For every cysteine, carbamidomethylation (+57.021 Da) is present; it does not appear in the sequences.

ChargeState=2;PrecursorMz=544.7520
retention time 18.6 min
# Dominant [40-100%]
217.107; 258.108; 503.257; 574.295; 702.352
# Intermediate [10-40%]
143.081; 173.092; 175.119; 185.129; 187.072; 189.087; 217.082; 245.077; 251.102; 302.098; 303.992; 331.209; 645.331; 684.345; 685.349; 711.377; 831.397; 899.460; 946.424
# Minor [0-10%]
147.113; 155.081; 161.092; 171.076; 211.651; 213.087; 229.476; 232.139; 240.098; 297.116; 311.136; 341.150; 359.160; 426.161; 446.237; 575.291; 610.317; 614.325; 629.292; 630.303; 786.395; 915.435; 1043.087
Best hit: AADEGAAGDVGR, 99%
Chemical formula: C42H69N15O19
Calculated monoisotopic mass: 1087.4894 Da
Matched intensity: 61%
Backbone bonds with an ion: 10 of 11
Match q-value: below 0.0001
Species: Bos taurus
Order not shown by the fragments: none
Interpreted peaks: 143.081 (b2), 175.119 (y1), 187.072 (internal AD), 217.082 (internal DE-CO), 232.139 (y2), 240.098 (b3-H2O), 245.077 (internal DE), 258.108 (b3), 302.098 (internal DEG), 331.209 (y3), 426.161 (b5-H2O), 446.237 (y4), 503.257 (y5), 574.295 (y6), 645.331 (y7), 684.345 (y8-H2O), 702.352 (y8), 831.397 (y9), 946.424 (y10)

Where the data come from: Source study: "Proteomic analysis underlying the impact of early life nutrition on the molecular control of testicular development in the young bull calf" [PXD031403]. This one is from Bos taurus. The sample: material: testes parenchyma. The sample was digested using trypsin. Tandem mass spectra were obtained on Q Exactive by means of HCD fragmentation.